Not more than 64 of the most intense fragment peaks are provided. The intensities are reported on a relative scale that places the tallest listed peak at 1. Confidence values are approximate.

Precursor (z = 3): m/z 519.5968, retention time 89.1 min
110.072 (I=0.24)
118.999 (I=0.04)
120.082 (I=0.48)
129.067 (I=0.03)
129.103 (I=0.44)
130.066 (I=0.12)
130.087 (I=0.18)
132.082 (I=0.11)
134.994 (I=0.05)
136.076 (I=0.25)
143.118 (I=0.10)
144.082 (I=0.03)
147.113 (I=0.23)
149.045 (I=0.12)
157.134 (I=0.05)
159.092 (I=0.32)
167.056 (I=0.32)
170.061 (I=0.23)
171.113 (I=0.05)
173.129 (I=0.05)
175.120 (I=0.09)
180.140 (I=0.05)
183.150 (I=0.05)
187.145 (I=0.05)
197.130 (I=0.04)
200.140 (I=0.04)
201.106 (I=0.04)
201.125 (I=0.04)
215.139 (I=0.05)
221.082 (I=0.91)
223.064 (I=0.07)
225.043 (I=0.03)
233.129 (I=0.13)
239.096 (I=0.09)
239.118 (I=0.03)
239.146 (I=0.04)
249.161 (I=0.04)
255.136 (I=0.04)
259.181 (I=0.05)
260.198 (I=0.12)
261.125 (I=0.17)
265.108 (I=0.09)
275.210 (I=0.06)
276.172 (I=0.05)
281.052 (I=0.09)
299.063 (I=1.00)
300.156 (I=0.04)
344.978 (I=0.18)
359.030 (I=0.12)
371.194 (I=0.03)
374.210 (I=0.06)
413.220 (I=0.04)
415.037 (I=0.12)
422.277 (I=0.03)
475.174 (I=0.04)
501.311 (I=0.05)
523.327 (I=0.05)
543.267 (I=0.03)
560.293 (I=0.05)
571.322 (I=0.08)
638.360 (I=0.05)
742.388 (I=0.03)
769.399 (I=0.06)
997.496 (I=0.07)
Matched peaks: 147.11 y1, 275.21 y2, 422.28 y3, 523.33 y4, 638.36 y5, 769.40 y6, 997.50 y8, 560.29 b4, 129.10 y1-H2O, 130.09 y1-NH3, 374.21 int. PYL, 475.17 int. PMMD, 120.08 imm(F), 136.08 imm(Y), 159.09 imm(W)
Candidate sequences:
1. WPYLPMMDTFKK 99%
Modified residues: none | Elemental formula: C75H109N15O17S2 | Calculated monoisotopic mass: 1555.7567 Da | Intensity explained: 29% | Observed mass: 1555.769 Da | Residues the ladder does not order: W1-L4, P5-M6

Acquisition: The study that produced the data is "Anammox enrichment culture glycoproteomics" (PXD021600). The study's record names Candidatus Kuenenia stuttgartensis and Candidatus Brocadia sapporoensis. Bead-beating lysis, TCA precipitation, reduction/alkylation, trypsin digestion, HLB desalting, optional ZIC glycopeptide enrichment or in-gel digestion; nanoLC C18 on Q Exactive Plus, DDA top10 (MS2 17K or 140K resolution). Sample conditions: material: enrichment culture biomass. The digesting enzyme was trypsin. Fragmentation used: HCD.